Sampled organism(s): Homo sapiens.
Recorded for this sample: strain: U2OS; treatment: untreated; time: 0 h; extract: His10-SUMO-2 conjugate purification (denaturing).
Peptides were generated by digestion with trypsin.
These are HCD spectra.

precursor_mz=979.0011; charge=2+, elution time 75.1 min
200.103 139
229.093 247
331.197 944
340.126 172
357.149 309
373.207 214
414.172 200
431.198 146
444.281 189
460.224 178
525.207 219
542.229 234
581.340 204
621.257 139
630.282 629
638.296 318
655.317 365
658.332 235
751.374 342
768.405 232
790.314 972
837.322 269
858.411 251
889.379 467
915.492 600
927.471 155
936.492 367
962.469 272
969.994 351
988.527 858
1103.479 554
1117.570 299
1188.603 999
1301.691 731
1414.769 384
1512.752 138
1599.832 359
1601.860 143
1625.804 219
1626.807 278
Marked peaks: 331.197 (y3), 444.281 (y4), 581.340 (y5), 988.527 (y8), 1117.570 (y9), 1188.603 (y10), 1301.691 (y11), 1414.769 (y12), 1599.832 (y14), 229.093 (b2), 357.149 (b3), 414.172 (b4), 542.229 (b5), 655.317 (b6), 768.405 (b7), 1625.804 (b14), 340.126 (b3-NH3), 525.207 (b5-NH3), 638.296 (b6-NH3), 751.374 (b7-NH3), 969.994 (prec-NH3^2), 658.332 (int. PFYHL), 1626.807 (b14 iso1)
Likeliest peptide: NNQGQLIAEPFYHLPSK via the M+1 peak
Probability: 90%
Lower-ranked matches: none found
Modifications: none; Chemical formula: C89H134N24O26; Monoisotopic mass: 1954.9901 Da; Bonds covered: 11 of 16; Source protein: Protein polybromo-1 (PBRM1, Q86U86); Measured neutral mass: 1955.988 Da (M+1 peak); Order taken from the database: P10-Y12, P15-K17